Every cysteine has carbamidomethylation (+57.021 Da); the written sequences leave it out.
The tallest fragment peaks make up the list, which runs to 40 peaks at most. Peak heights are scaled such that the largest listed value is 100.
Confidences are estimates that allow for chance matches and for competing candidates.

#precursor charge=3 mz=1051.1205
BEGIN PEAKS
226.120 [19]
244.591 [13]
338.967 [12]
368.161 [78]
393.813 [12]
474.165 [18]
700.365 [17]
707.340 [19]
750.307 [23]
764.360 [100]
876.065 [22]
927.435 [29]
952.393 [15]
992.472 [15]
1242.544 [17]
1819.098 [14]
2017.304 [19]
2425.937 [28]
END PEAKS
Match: GFYFPSCEIYSDAPAGFWEYGPTGASM[Oxidation]K
Match confidence: 60%
Precursor neutral mass: 3150.340 Da
Labelled peaks: 226.12 -> internal-PAG, 368.16 -> b3, 474.17 -> internal-PSCE, 700.37 -> y8-64, 707.34 -> y7, 764.36 -> y8, 927.44 -> y9, 992.47 -> y10-64, 1242.54 -> y11

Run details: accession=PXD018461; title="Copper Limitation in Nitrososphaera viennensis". The analysed material came from Nitrososphaera viennensis EN76. Recorded for this sample: strain: EN76; material: cells; treatment: copper limitation (TETA chelator); time: 13 days; extract: TRIzol protein extract. The enzyme used for digestion was trypsin. Mass spectrometer used: Q Exactive Plus. Where isotope peaks gave a fragment's charge, it was converted to its singly charged m/z.